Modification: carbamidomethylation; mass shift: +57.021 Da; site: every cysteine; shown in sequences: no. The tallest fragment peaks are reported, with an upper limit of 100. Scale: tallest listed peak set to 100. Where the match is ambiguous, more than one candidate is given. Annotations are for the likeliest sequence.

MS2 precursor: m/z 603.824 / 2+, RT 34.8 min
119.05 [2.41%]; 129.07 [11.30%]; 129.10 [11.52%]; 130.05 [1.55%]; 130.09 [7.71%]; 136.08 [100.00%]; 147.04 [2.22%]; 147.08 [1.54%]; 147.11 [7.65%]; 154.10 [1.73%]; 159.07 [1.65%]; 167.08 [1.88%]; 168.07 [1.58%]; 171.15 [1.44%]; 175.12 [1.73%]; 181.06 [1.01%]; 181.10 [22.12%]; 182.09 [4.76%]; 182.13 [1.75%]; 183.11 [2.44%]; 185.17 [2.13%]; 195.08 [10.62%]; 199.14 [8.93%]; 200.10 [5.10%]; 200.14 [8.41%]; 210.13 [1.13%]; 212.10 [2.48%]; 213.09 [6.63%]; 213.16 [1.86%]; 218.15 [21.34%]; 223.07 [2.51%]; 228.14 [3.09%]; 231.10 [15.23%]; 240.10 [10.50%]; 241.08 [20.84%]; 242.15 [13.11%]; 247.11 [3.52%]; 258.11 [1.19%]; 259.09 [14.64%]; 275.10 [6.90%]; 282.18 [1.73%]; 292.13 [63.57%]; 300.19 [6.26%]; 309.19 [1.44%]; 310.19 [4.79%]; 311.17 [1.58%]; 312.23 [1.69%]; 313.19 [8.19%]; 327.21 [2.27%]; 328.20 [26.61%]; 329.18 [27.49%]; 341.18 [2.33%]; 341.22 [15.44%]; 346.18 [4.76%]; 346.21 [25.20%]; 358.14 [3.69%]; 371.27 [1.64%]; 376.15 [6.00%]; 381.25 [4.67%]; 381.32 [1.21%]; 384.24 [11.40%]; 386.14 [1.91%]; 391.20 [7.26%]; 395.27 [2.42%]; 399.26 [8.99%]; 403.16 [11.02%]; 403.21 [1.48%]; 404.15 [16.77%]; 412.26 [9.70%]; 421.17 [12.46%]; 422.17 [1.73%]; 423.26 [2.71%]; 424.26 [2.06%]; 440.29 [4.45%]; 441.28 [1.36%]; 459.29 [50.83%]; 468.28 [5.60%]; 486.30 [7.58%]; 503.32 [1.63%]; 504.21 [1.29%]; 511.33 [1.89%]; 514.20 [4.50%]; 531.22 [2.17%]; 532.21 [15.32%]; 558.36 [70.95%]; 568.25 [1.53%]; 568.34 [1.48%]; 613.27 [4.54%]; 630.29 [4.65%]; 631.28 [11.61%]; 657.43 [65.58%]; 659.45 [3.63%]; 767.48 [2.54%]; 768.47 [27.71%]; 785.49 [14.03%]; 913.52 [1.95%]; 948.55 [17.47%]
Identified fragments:
mz,ion
147.11,y1 +K
218.15,y2 +A
346.21,y3 +Q
459.29,y4 +I
558.36,y5 +V
657.43,y6 +V
785.49,y7 +Q
948.55,y8 +Y
259.09,b2 +EQ(+0.98)
129.10,y1-18
130.09,y1-17
200.14,y2-18
328.20,y3-18
329.18,y3-17
441.28,y4-18
768.47,y7-17
241.08,b2-18
404.15,b3-18
532.21,b4-18
631.28,b5-18
231.10,a2
171.15,int(VV-28)
185.17,int(VI-28)
199.14,int(VV)
200.10,int(QA)
213.16,int(VI)
228.14,int(QV)
242.15,int(IQ)
292.13,int(YQ)
312.23,int(VVI)
313.19,int(IQA)
327.21,int(QVV)
341.22,int(VIQ)
391.20,int(YQV)
412.26,int(VIQA)
421.17,int(Q(+0.98)YQ)
440.29,int(QVVI)
136.08,immonium Y
Sequence: EQ(+0.98)YQVVIQAK
Certainty: 80%
Close rivals: EQYQVVIQAK picked at isotope +1 (15%)
Either deamidation, or the instrument picked a heavier isotope.

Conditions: The sample comes from Homo sapiens. Digestion enzyme: trypsin. Peptide fragmentation: HCD.